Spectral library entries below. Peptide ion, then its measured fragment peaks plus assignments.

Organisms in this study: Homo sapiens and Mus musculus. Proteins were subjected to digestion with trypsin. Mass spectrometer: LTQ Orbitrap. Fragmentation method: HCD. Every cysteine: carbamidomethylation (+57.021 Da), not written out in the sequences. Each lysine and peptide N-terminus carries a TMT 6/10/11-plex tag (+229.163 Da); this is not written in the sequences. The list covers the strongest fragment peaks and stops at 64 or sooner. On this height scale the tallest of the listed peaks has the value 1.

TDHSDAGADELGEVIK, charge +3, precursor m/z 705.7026
393.185	1.000 b5²⁺
376.276	0.777 y1
457.214	0.710 b7²⁺
489.360	0.684 y2
446.245	0.622 b2
550.245	0.618 b9²⁺
774.491	0.408 y5
428.703	0.354 b6²⁺
230.170	0.311 intact tag
588.428	0.301 y3
785.362	0.299 b5
384.179	0.298 b5-H2O²⁺
583.304	0.244 b3
292.155	0.243 b3²⁺
448.208	0.186 b7-H2O²⁺
492.732	0.158 b8²⁺
614.766	0.149 b10²⁺
335.671	0.143 b4²⁺
541.241	0.138 b9-H2O²⁺
1099.484	0.136 b9
278.158	0.136
187.071	0.131 internal DA
110.071	0.107 imm H
913.421	0.103 b7
245.076	0.099 internal DE
670.335	0.098 b4
717.470	0.097 y4
555.308	0.087 a3
856.399	0.086 b6
244.092	0.081 internal DAG
321.674	0.069
887.575	0.069 y6
419.698	0.066 b6-H2O²⁺
984.457	0.062 b8
315.129	0.059 internal DAGA
286.139	0.059 internal GEV
178.351	0.055
326.666	0.054 b4-H2O²⁺
414.706	0.052
1228.524	0.049 b10
348.187	0.046
300.155	0.045 internal ELG
600.769	0.044
483.727	0.043 b8-H2O²⁺
405.700	0.042
605.761	0.041 b10-H2O²⁺
331.217	0.040 b1
434.211	0.038
159.076	0.037 internal DA-CO
767.351	0.035 b5-H2O
956.461	0.035 a8
642.341	0.034 a4
443.216	0.033
699.459	0.031 y4-H2O
348.244	0.030
171.112	0.028 internal LG
215.138	0.027
756.480	0.027 y5-H2O
478.734	0.027
312.668	0.027
283.150	0.026 b3-H2O²⁺
176.159	0.026
357.192	0.025
203.066	0.025 internal SD
Assignment confidence: firm

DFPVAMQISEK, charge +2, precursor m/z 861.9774
230.170	1.000 intact tag
178.348	0.404
642.355	0.391
345.201	0.381 b1
376.277	0.360 y1
110.071	0.319
514.296	0.307
1238.612	0.296
248.180	0.259
175.119	0.241
492.269	0.222 b2
230.176	0.217
120.081	0.211 imm F
434.728	0.192
377.238	0.190
298.139	0.185
321.681	0.182
169.133	0.179
197.128	0.170
464.274	0.154 a2
592.353	0.152 y3
227.102	0.146
760.429	0.142
470.247	0.134
759.426	0.130 b5
473.328	0.128
660.378	0.121
1019.529	0.107
589.322	0.102 b3
199.107	0.102
136.075	0.099
689.393	0.098
268.165	0.097 internal PVA
343.254	0.096
688.388	0.094 b4
1565.827	0.092
188.159	0.091
1232.696	0.089
169.097	0.089
486.302	0.087
235.118	0.082
791.372	0.075
706.439	0.075
513.316	0.074
891.468	0.073
419.240	0.071
176.166	0.070
705.436	0.070 y4
349.243	0.070
573.344	0.066
965.538	0.064
273.211	0.064
391.244	0.063
1036.574	0.062
614.360	0.062
176.159	0.062
939.487	0.061
420.731	0.061
173.149	0.060
282.181	0.060
301.207	0.059
1018.525	0.058 b7
213.086	0.056
266.165	0.056
Assignment confidence: firm